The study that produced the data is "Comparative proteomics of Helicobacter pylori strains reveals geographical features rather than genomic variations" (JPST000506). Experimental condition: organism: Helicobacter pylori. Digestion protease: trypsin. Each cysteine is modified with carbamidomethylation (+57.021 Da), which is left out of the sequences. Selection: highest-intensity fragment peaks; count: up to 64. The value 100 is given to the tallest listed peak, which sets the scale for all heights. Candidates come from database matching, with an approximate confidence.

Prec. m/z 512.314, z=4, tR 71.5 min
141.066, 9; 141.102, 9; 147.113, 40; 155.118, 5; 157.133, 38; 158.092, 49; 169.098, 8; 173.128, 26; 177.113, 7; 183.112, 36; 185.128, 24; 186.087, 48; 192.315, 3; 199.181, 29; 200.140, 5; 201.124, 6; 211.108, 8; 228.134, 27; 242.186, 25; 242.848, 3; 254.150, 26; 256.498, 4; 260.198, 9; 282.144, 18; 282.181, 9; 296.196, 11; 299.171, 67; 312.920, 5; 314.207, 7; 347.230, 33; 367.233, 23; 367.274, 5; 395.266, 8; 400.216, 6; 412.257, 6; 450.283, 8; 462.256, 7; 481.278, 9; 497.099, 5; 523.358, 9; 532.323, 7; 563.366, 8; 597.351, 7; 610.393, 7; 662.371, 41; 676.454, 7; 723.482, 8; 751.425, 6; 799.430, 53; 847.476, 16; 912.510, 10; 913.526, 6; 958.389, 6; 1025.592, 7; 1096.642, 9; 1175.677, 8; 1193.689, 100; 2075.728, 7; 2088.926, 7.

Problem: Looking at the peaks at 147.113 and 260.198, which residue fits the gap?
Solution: The residue mass of leucine or isoleucine (L/I) is 113.084, which matches the gap of 113.085.

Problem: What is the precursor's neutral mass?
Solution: It comes to 2045.227 Da, via (m/z − 1.00728) × 4.

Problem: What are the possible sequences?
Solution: INALLSLKPALLHSLDSLK (99%)

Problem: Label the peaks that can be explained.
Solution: 147.113 -> y1+, 260.198 -> y2+, 347.230 -> y3+, 462.256 -> y4+, 662.371 -> y6+, 799.430 -> y7+, 400.216 -> y7++, 912.510 -> y8+, 1025.592 -> y9+, 1096.642 -> y10+, 1193.689 -> y11+, 597.351 -> y11++, 228.134 -> b2+, 299.171 -> b3+, 412.257 -> b4+, 242.186 -> y2-H2O+, 1175.677 -> y11-H2O+, 211.108 -> b2-NH3+, 282.144 -> b3-NH3+, 200.140 -> a2+, 141.102 -> internal-PA-CO, 157.133 -> internal-AL-CO, 158.092 -> internal-NA-CO, 169.098 -> internal-PA, 173.128 -> internal-LS-CO, 183.112 -> internal-LS-H2O, 185.128 -> internal-AL, 186.087 -> internal-NA, 201.124 -> internal-LS, 282.181 -> internal-PAL, 296.196 -> internal-LLS-H2O, 314.207 -> internal-LLS, 395.266 -> internal-PALL, 532.323 -> internal-PALLH